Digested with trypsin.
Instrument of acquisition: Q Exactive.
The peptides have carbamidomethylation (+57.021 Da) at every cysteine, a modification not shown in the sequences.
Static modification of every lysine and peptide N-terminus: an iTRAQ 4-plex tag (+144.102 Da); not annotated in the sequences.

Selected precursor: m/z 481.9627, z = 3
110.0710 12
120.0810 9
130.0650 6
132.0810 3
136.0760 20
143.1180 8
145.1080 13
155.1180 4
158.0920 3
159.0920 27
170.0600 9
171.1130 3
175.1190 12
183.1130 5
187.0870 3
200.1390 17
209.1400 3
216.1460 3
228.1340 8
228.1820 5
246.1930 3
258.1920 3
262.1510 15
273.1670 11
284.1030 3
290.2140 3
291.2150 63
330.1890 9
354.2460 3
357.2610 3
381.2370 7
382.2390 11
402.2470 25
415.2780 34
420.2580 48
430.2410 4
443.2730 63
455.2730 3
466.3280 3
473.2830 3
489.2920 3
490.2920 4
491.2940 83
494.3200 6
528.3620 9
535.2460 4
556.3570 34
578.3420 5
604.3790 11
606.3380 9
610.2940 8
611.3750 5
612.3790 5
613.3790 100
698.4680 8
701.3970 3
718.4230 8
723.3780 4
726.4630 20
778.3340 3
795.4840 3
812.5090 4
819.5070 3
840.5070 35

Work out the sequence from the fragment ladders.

The precursor has m/z 481.9627 and charge 3+, which gives a neutral mass of 1442.866 Da.

y series | from C-terminus | start H2O + H+ (19.018):
y1 291.2150: +272.1972 = K(+144.10)
y2 420.2580: +129.0430 = E
y3 491.2940: +71.0360 = A
y4 604.3790: +113.0850 = L/I
y5 718.4230: +114.0440 = N
From the last y ion up to MH+: 725.45 = an unread stretch

b series (read from the N-terminus; start 1.007, a proton):
b1 273.1670: +272.1597 = Q with the terminal +144.10
b2 330.1890: +57.0220 = G
b3 443.2730: +113.0840 = L/I
b4 556.3570: +113.0840 = L/I
b5 613.3790: +57.0220 = G
b6 726.4630: +113.0840 = L/I
b7 840.5070: +114.0440 = N

QGLLGINIAEK matches; calculated mass 1442.870 Da. Telling L from I takes more than these masses.

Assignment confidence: very strong
Peak labels: 143.1180: int GL-CO; 145.1080: cleaved tag; 171.1130: int GL; 200.1390: int IN-CO; 228.1340: int IN; 273.1670: b1; 291.2150: y1; 330.1890: b2; 402.2470: y2-H2O; 415.2780: a3; 420.2580: y2; 443.2730: b3; 473.2830: y3-H2O; 491.2940: y3; 528.3620: a4; 556.3570: b4; 604.3790: y4; 613.3790: b5; 698.4680: a6; 701.3970: y5-NH3; 718.4230: y5; 726.4630: b6; 812.5090: a7; 840.5070: b7